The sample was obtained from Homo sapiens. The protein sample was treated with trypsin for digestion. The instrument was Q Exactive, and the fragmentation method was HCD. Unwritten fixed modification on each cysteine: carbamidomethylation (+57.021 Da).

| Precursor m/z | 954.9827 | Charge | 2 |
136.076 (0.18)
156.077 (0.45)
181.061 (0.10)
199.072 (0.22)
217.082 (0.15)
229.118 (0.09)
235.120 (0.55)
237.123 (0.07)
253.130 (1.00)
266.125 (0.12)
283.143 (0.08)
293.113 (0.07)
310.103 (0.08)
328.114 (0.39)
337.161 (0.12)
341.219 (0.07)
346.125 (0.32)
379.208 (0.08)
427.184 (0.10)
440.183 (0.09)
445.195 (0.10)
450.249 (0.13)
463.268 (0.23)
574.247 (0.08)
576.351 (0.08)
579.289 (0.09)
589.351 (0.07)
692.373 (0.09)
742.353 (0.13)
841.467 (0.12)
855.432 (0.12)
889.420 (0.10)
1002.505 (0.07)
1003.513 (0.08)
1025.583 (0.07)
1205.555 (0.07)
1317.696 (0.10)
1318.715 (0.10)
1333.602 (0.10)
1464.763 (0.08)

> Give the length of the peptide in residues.
16 residues long.

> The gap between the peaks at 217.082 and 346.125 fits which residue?
A residue mass of 129.043, that of glutamate (E), matches the observed gap of 129.043.

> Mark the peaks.
156.08 → y1 +H
253.13 → y2 +P
463.27 → y4 +PL
576.35 → y5 +L
841.47 → y7 +HQ
1025.58 → y9 +LA
1317.70 → y11 +YE
1464.76 → y12 +F
217.08 → b2 +ES
346.13 → b3 +E
445.20 → b4 +V
1205.56 → b10
1333.60 → b11 +Q
235.12 → y2-H2O
199.07 → b2-H2O
328.11 → b3-H2O
427.18 → b4-H2O
574.25 → b5-H2O
229.12 → int EV
266.13 → int HQ
293.11 → int YE
337.16 → int AHQ
379.21 → int HQL
440.18 → int FYE
450.25 → int LAHQ
136.08 → immonium Y

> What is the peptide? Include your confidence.
ESEVFYELAHQLPLPH
Estimated probability: 99%

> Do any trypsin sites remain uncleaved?
Count: 0.